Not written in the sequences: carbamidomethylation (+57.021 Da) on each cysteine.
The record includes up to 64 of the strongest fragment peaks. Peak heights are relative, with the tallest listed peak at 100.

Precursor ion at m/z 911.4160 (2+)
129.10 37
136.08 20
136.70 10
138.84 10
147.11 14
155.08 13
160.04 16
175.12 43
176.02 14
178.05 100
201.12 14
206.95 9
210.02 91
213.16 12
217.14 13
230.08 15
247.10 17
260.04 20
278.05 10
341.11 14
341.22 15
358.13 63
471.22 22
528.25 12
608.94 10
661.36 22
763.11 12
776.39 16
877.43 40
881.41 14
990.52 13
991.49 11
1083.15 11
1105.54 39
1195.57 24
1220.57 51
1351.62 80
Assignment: DNQLMDDLTDEQTKR, 0.99
Modified residues: none
Explained intensity: 44%
Bonds covered: 10 of 14
Neutral mass: 1820.817 Da
Residues the ladder does not order: D1-N2, E11-K14
Annotated peaks: y1 175.12, b2 230.08, b3-NH3 341.11, b3 358.13, b4 471.22, y5 661.36, y6 776.39, y7 877.43, y8 990.52, y9 1105.54, y10 1220.57, y11 1351.62

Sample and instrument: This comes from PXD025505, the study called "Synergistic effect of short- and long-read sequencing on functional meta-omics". The sample: organism: human gut metagenome; material: feces; clinical group: healthy; extract: protein fraction from sequential DNA/RNA/protein extraction, in-gel tryptic digest. Digested with trypsin. For these measurements the instrument was Q Exactive HF.